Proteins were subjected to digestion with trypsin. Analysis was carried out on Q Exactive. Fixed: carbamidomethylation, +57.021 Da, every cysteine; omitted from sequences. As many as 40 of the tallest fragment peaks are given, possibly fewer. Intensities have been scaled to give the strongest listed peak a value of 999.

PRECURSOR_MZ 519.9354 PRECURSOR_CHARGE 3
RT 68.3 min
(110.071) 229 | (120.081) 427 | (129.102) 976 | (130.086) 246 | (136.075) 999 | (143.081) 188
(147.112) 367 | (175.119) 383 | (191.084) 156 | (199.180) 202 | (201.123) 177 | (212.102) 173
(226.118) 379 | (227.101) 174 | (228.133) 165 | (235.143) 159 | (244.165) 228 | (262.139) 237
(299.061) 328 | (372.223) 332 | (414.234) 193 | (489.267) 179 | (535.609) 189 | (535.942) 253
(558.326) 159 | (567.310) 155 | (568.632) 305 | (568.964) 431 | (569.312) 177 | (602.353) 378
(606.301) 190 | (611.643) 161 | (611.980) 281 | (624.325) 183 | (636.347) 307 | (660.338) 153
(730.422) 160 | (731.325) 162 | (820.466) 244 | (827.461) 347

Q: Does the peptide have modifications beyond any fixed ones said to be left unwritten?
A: No modification to report.

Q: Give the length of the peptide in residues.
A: 13 amino acid residues.

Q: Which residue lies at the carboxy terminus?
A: Lysine, written K.

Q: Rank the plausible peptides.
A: KEDFPNPQINIDK 99%

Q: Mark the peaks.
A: 147.112 y1 +K, 262.139 y2 +D, 489.267 y4 +NI, 602.353 y5 +I, 827.461 y7 +PQ, 414.234 y7^2, 129.102 y1-18, 130.086 y1-17, 120.081 imm(F)